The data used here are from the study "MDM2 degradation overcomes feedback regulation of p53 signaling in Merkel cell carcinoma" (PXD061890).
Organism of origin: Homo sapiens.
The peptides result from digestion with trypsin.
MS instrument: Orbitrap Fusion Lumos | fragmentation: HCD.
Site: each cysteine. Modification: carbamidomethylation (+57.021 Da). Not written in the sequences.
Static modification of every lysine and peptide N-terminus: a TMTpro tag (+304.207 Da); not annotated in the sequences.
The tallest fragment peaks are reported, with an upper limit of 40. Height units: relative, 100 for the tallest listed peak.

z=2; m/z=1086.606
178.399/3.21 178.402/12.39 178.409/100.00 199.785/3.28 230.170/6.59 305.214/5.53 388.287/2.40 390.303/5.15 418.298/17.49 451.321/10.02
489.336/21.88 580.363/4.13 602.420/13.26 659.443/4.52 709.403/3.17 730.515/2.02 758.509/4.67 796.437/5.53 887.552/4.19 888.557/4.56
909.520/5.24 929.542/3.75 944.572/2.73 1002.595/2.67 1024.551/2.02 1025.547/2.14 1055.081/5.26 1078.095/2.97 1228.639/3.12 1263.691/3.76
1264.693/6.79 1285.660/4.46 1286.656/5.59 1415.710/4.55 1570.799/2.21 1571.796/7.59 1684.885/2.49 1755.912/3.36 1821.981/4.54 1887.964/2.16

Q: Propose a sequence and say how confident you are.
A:
1. LAIGVEGGFDLSEEK	99%

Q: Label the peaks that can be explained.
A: 305.214: tag ion; 390.303: a1; 418.298: b1; 451.321: y1; 489.336: b2; 580.363: y2; 602.420: b3; 659.443: b4; 709.403: y3; 730.515: a5; 758.509: b5; 796.437: y4; 887.552: b6; 888.557: b6 isotope; 909.520: y5; 944.572: b7; 1024.551: y6; 1025.547: y6 isotope; 1078.095: parent-17^2; 1228.639: y8; 1263.691: b10; 1285.660: y9; 1286.656: y9 isotope; 1570.799: y12

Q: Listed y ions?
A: y1, y2, y3, y4, y5, y6, y8, y9 and y12.